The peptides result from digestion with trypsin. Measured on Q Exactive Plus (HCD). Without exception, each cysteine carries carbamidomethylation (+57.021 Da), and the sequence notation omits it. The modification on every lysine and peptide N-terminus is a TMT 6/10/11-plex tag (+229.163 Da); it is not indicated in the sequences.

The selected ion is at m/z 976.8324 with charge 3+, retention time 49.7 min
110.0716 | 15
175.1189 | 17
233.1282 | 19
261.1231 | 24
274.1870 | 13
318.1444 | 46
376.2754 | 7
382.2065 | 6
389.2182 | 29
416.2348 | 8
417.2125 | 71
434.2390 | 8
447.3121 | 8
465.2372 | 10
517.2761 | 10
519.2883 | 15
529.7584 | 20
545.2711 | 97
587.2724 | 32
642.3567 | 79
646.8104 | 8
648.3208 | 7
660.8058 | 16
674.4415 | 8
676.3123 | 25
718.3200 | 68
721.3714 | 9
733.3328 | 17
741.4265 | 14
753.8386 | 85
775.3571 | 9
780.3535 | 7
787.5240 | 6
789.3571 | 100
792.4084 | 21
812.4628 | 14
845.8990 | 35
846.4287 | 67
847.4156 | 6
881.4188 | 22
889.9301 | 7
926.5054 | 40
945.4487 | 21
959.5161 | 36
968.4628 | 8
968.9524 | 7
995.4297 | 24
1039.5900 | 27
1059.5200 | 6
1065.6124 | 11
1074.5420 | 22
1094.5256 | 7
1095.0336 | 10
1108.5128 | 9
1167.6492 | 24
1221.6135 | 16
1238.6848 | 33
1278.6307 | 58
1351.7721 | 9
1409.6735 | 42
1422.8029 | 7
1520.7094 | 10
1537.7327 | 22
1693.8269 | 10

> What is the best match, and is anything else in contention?
ADSFAAHEDFDAALAQLNAVPAAEVR 0.99

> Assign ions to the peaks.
[(110.07, "immonium H"), (175.12, "y1"), (274.19, "y2"), (382.21, "int(NAVP)"), (416.23, "b2"), (465.24, "b7++"), (529.76, "b8++"), (587.27, "b9++"), (642.36, "y6"), (660.81, "b10++"), (718.32, "b11++"), (721.37, "b5"), (741.43, "y7"), (753.84, "b12++"), (780.35, "b13-H2O++"), (789.36, "b13++"), (792.41, "b6"), (812.46, "y8"), (845.90, "b14++"), (881.42, "b15++"), (926.51, "y9"), (945.45, "b16++"), (1039.59, "y10"), (1094.53, "b19++"), (1095.03, "b19++ 13C"), (1167.65, "y11"), (1238.68, "y12"), (1351.77, "y13"), (1422.80, "y14")]

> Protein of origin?
histidine kinase (E8L03_18165, A0ABX6NJA9), residues 203 to 228 (shared; other genes: 1).

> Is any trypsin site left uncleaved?
None present.